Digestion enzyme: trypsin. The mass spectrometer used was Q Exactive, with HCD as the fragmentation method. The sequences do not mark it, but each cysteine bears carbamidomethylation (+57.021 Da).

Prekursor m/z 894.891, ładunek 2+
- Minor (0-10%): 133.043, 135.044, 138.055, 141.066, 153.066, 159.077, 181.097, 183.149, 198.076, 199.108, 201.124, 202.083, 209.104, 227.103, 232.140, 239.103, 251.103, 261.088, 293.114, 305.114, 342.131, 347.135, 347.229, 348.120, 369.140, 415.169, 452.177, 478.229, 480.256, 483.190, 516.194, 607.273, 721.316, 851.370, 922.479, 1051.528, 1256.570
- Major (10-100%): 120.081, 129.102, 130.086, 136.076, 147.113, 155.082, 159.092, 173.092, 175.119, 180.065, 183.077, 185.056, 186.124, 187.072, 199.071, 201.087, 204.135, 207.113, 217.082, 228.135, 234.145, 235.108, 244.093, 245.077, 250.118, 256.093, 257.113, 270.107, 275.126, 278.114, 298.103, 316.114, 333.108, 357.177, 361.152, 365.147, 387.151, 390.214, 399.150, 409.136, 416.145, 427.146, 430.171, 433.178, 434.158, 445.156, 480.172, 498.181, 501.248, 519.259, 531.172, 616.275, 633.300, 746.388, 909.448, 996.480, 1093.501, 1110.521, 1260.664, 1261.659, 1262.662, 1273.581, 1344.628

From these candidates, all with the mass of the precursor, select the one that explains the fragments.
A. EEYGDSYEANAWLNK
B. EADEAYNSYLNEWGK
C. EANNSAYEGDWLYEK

Option B. For the b and y ions, the match counts are 1 for A, 15 for B and 3 for C.

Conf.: 99%
Fragment annotation: {"y1-H2O": 129.102, "y1-NH3": 130.086, "imm. Y": 136.076, "y1": 147.113, "int. AD-CO": 159.077, "imm. W": 159.092, "a2": 173.092, "b2-H2O": 183.077, "y2-H2O": 186.124, "int. AD": 187.072, "b2": 201.087, "int. NS": 202.083, "y2": 204.135, "int. AY-CO": 207.113, "int. DE-CO": 217.082, "int. LN": 228.135, "int. AY": 235.108, "int. NE": 244.093, "int. DE": 245.077, "int. YN-CO": 250.118, "int. SY": 251.103, "int. YN": 278.114, "b3-H2O": 298.103, "b3": 316.114, "int. YNS-H2O": 347.135, "int. LNE": 357.177, "int. YNS": 365.147, "int. ADEA": 387.151, "y3": 390.214, "b4-H2O": 427.146, "int. NEW": 430.171, "b4": 445.156, "int. NSYL": 478.229, "b5-H2O": 498.181, "y4-H2O": 501.248, "b5": 516.194, "y4": 519.259, "y5-NH3": 616.275, "y5": 633.300, "y6": 746.388, "y7": 909.448, "y8": 996.480, "y9-NH3": 1093.501, "y9": 1110.521, "y10-NH3": 1256.570, "y10": 1273.581, "y11": 1344.628}